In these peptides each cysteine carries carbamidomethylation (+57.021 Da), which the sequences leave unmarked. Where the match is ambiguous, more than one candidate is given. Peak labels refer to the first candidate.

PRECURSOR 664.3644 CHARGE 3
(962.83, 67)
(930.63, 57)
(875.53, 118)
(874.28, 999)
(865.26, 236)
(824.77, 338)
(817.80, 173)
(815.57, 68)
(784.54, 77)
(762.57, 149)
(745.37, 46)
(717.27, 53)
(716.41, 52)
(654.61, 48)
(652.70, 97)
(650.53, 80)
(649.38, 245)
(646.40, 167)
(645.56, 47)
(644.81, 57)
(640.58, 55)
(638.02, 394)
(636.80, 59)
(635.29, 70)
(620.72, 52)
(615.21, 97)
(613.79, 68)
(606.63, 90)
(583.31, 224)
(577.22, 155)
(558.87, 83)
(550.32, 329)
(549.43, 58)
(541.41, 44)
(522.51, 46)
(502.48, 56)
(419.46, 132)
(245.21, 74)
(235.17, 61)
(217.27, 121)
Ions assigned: {"y4": 502.48, "y5 +F": 649.38, "y6 +I": 762.57, "y7 +L": 875.53, "y8 +S": 962.83, "y11^2 +GFH": 652.70, "y12^2 +K": 716.41, "y14^2 +SE": 824.77, "y15^2 +V": 874.28, "y15^3": 583.31, "y16^2 +I": 930.63, "b2 +MI": 245.21, "b10^2": 558.87, "y9-18^2": 541.41, "y14-18^2": 815.57, "y15-18^2": 865.26, "y15-18^3": 577.22, "a2": 217.27, "y9^2 or y14^3": 550.32, "b11-18^2 or b16^3": 606.63, "y5 13C": 650.53}
Ranking:
#1 MIVSEKGFHSLIFEVVR (confidence 99%)
Mods: none
Chemical formula: C92H147N23O24S
Calculated monoisotopic mass: 1990.0710 Da
Precursor mass error: +0.2 ppm
Cleavages seen: 10 of 16
Order taken from the database: S4-E5, G7-H9, E14-R17

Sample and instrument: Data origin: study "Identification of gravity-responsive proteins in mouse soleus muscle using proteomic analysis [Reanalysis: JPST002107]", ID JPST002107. Organism(s): Mus musculus. Conditions of this sample: strain: C57BL/6J; material: soleus muscle; treatment: hypergravity. The protein sample was treated with trypsin for digestion. MS instrument: LTQ Orbitrap Elite. Expect fragment mass errors of up to 0.5 m/z.